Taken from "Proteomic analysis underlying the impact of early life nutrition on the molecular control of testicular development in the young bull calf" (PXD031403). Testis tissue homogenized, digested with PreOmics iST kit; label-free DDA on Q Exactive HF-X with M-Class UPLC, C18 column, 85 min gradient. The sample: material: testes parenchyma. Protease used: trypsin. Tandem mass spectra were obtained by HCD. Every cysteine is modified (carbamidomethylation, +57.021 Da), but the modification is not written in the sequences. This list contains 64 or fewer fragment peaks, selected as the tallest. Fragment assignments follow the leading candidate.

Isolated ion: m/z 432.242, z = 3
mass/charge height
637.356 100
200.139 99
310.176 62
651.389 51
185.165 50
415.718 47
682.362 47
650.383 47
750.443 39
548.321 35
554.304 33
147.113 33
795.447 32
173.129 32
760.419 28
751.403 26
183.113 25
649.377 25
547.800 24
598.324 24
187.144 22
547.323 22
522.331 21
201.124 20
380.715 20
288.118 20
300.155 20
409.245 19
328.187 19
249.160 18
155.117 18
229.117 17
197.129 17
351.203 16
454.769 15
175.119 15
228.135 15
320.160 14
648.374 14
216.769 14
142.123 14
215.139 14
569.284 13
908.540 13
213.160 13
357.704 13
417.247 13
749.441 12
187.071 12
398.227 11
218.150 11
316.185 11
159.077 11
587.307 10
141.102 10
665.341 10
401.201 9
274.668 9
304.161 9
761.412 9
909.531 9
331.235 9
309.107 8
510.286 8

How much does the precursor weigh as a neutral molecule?
1293.704 Da, which is the difference m/z − 1.00728 multiplied by 3.

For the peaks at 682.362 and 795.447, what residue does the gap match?
That is a gap of 113.085, so it matches leucine or isoleucine (L/I) (residue mass 113.084).

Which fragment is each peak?
y1 at 175.119, y2 at 304.161, y3 at 417.247, y4 at 554.304, y5 at 682.362, y6 at 795.447, y6++ at 398.227, y7++ at 454.769, y9++ at 547.800, y10++ at 598.324, b2 at 201.124, y5-NH3 at 665.341, y8-H2O++ at 510.286, b2-H2O at 183.113, a2 at 173.129, int(TGE) at 288.118, int(GEL) at 300.155, int(TGEL) at 401.201

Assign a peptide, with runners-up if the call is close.
1. VTGELIQHLER: 0.99

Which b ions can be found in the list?
b2.

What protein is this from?
Glutamyl-tRNA(Gln) amidotransferase subunit C, mitochondrial (GATC, Q2KIF1), residues 32 to 42.

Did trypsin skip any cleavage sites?
No.

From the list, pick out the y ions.
y1, y2, y3, y4, y5, y6, y7, y9 and y10.